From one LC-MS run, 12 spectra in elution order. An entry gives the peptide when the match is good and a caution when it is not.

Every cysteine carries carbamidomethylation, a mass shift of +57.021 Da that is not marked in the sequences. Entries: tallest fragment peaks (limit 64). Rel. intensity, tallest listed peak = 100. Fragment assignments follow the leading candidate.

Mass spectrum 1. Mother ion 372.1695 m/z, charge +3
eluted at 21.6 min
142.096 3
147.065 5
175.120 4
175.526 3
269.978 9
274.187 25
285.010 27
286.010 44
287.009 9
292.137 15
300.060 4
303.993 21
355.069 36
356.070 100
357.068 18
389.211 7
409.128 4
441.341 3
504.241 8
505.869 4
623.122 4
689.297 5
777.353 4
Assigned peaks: 175.120 is y1 +R | 274.187 is y2 +V | 389.211 is y3 +D | 504.241 is y4 +D | 777.353 is y6 +CL
Candidates, best first:
  AEHCLDDVR	good, 90%
Explained intensity: 13%; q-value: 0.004

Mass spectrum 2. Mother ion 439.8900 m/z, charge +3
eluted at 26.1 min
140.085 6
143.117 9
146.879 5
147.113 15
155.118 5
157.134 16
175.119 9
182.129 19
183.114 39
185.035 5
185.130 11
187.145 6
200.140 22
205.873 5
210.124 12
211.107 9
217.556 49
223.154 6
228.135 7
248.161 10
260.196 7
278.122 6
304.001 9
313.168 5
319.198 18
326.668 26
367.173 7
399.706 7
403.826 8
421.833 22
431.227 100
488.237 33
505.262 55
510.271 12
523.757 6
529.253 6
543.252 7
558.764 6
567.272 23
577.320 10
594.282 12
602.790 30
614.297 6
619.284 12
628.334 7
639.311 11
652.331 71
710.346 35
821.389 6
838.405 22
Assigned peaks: 175.119 is y1 +R | 510.271 is y4 +SFT | 639.311 is y5 +E | 710.346 is y6 +A | 838.405 is y7 +Q | 488.237 is y8^2 +H | 523.757 is y9^2 +A | 567.272 is y10^2 +S | 602.790 is y11^2 +A | 185.130 is b2 +LA | 821.389 is y7-NH3 | 558.764 is y10-NH3^2 | 594.282 is y11-NH3^2 | 157.134 is a2 | 367.173 is ASAH internal
Candidates, best first:
  LASAHQAESFTR	firm, 99%
Explained intensity: 28%; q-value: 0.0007

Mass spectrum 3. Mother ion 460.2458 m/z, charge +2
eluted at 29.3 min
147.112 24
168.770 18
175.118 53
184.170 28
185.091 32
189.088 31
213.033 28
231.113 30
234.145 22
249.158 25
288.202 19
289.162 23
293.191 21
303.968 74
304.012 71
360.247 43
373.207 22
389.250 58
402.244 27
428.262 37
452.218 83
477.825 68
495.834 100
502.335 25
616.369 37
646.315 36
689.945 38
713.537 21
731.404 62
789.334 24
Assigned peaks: 175.118 is y1 +R | 288.202 is y2 +I | 389.250 is y3 +T | 502.335 is y4 +I | 616.369 is y5 +N | 731.404 is y6 +D | 189.088 is b2 +ST
Candidates, best first:
  STDNITIR	firm, 99%
Explained intensity: 24%; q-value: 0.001

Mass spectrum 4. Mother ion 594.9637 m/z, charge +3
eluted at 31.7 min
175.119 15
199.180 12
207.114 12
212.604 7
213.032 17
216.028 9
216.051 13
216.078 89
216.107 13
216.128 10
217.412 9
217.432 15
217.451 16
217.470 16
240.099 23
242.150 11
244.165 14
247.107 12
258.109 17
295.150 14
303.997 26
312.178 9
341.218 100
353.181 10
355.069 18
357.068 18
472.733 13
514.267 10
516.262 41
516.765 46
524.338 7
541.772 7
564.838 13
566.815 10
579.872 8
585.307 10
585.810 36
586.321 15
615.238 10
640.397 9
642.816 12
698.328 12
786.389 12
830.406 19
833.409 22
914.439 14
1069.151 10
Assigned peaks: 175.119 is y1 +R | 786.389 is y7 | 914.439 is y8 +Q | 514.267 is y9^2 +L | 585.307 is y11^2 +AA | 642.816 is y12^2 +D | 258.109 is b2 +EQ | 698.328 is y13-NH3^2 | 240.099 is b2-H2O | 353.181 is b3-H2O
Candidates, best first:
  EQLQDAALQNTHTASR	good, 90%
Explained intensity: 16%; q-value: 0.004

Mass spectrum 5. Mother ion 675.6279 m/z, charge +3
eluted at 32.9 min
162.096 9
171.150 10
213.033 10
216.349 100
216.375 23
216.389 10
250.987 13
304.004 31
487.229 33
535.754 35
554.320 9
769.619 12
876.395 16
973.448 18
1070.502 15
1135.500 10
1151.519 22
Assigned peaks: 876.395 is y8 | 973.448 is y9 +P | 487.229 is y9^2 | 1070.502 is y10 +P | 535.754 is y10^2
Candidates, best first:
  M(ox)TSETLM(ox)EPPPETADKTD	tentative, 60%
  something unlisted	tentative, 40%

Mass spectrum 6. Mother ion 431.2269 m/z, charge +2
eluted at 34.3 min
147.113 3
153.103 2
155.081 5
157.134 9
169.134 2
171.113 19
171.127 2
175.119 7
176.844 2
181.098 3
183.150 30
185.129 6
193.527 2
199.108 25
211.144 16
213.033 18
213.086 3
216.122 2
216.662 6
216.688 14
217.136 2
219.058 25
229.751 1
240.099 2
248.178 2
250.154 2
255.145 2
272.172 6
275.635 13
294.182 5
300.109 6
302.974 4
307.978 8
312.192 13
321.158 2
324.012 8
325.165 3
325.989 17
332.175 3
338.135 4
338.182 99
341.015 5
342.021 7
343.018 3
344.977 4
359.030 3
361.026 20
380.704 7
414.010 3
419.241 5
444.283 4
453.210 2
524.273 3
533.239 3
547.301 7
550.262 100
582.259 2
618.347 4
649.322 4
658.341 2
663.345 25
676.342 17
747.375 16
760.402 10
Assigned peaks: 175.119 is y1 +R | 338.182 is y2 +Y | 453.210 is y3 +D | 550.262 is y4 +P | 275.635 is y4^2 | 663.345 is y5 +L | 332.175 is y5^2 | 760.402 is y6 +P | 380.704 is y6^2 | 199.108 is b2 +TP | 312.192 is b3 +L | 524.273 is b5 +PD | 321.158 is y2-NH3 | 533.239 is y4-NH3 | 181.098 is b2-H2O | 294.182 is b3-H2O | 171.113 is a2 | 183.150 is PL-CO internal | 211.144 is PL internal | 213.086 is PD internal
Candidates, best first:
  TPLPDYR	good, 95%
Explained intensity: 59%; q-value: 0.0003

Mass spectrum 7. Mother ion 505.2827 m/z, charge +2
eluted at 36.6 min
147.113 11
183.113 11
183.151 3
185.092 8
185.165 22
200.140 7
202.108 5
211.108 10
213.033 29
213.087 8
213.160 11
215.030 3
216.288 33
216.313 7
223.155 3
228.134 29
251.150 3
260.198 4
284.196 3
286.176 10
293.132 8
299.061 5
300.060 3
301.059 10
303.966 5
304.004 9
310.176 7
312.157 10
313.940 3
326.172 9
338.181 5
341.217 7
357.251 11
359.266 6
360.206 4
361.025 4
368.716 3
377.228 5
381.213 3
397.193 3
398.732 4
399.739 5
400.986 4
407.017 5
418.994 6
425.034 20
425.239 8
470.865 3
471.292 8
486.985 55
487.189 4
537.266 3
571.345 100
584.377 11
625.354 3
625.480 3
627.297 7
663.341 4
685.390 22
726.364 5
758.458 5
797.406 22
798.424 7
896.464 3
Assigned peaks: 147.113 is y1 +K | 310.176 is y2 +Y | 627.297 is y5 +TTD | 726.364 is y6 +V | 797.406 is y7 +A | 896.464 is y8 +V | 213.160 is b2 +LV | 284.196 is b3 +A | 185.165 is a2
Candidates, best first:
  LVAVTTDYK	good, 90%
Explained intensity: 14%; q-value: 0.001

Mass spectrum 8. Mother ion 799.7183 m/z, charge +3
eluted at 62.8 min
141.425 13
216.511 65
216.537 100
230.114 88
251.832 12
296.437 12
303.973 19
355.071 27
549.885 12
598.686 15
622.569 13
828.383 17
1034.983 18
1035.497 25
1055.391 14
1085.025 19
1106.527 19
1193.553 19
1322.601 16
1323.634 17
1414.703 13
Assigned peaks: 1106.527 is y9 | 1193.553 is y10 +S | 1322.601 is y11 +E | 828.383 is y14^2 +YAV | 1034.983 is y19^2 | 230.114 is b2 +TQ
Candidates, best first:
  TQVGAGEVYAVESPHFTNEAYK	good, 90%
Explained intensity: 32%; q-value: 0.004

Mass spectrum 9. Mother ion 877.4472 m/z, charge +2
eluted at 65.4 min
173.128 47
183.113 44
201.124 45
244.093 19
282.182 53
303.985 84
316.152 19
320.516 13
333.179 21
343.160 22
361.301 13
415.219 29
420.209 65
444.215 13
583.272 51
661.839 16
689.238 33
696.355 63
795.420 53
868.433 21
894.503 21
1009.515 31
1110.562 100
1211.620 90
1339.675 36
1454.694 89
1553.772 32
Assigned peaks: 333.179 is y3 +ADK | 420.209 is y4 +S | 583.272 is y5 +Y | 696.355 is y6 +L | 795.420 is y7 +V | 894.503 is y8 +V | 1009.515 is y9 +D | 1110.562 is y10 +T | 1211.620 is y11 +T | 1339.675 is y12 +Q | 1454.694 is y13 +D | 1553.772 is y14 +V | 201.124 is b2 +VT | 415.219 is b4 +VD | 316.152 is y3-NH3 | 661.839 is y12-NH3^2 | 183.113 is b2-H2O | 282.182 is b3-H2O | 173.128 is a2 | 868.433 is precursor-H2O^2 | 244.093 is DQ internal | 343.160 is VDQ internal
Candidates, best first:
  VTVDQTTDVVLYSADK	firm, 99%
Explained intensity: 86%; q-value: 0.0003

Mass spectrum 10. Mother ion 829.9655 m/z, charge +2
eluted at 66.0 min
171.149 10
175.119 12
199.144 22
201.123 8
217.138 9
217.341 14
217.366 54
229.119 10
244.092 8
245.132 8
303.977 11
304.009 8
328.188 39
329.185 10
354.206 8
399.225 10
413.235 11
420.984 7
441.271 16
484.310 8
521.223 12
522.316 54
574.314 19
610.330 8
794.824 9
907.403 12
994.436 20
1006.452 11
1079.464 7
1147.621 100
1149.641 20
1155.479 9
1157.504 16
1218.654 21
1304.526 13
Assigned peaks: 175.119 is y1 +R | 522.316 is y4 +PHL | 1147.621 is y10 | 574.314 is y10^2 | 1218.654 is y11 +A | 199.144 is b2 +VV | 328.188 is b3 +E | 441.271 is b4 +I | 171.149 is a2 | 201.123 is VE-CO internal | 229.119 is VE internal
Candidates, best first:
  VVEIAPATQLDPHLR	good, 90%
Explained intensity: 51%; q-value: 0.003
Another precursor seems to contribute: GADIM(ox)YSGTIDCWR, 2+, precursor 830.86. Ions: 244.092 is b3 | 907.403 is y7 | 994.436 is y8 | 1157.504 is y9

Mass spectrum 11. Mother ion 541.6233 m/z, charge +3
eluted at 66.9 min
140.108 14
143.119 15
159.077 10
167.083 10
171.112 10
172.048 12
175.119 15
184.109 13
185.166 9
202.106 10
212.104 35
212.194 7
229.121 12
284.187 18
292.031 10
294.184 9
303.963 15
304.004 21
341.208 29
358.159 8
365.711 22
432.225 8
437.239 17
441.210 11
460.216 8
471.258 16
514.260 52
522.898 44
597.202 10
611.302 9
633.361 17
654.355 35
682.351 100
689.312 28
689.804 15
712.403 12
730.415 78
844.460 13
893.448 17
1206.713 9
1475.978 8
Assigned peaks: 294.184 is y2 +FK | 633.361 is y5 +PLE | 730.415 is y6 +P | 365.711 is y6^2 | 844.460 is y7 +N | 471.258 is y8^2 +P | 514.260 is b4 | 682.351 is b6 +PA | 893.448 is b8 +PN | 712.403 is y6-H2O | 654.355 is a6 | 184.109 is PN-CO internal | 212.104 is PN internal | 358.159 is DEL internal | 437.239 is PPLE internal
Candidates, best first:
  RDELPAPNPPLEFK	good, 90%
Explained intensity: 55%; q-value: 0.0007

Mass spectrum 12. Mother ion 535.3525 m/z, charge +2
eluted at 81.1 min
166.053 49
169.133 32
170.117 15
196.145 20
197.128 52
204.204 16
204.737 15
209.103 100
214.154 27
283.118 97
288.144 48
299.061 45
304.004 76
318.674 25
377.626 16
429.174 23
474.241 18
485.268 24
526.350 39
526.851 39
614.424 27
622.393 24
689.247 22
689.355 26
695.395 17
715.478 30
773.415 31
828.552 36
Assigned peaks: 614.424 is y6 | 715.478 is y7 +T | 828.552 is y8 +I | 622.393 is b6-H2O | 214.154 is a2 | 526.350 is precursor-H2O^2 | 526.851 is precursor-H2O^2+i
Candidates, best first:
  QLITAIVLAK	good, 90%
Explained intensity: 22%; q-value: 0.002

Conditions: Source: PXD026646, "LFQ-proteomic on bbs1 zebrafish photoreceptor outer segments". The sample is from Danio rerio. Outer segments isolated from dissected retinae, sucrose gradient enrichment, iST kit digestion (trypsin), iRT spike-in; nanoLC C18 (M-Class) on Q Exactive HF-X, DDA top20 HCD, label-free quantification. Sample conditions: material: photoreceptor outer segments (retina); genotype: wild type sibling; time: adult, 5 months; extract: sucrose gradient enriched outer segments. Peptides were produced with trypsin as the protease. The peptide ions were fragmented by HCD.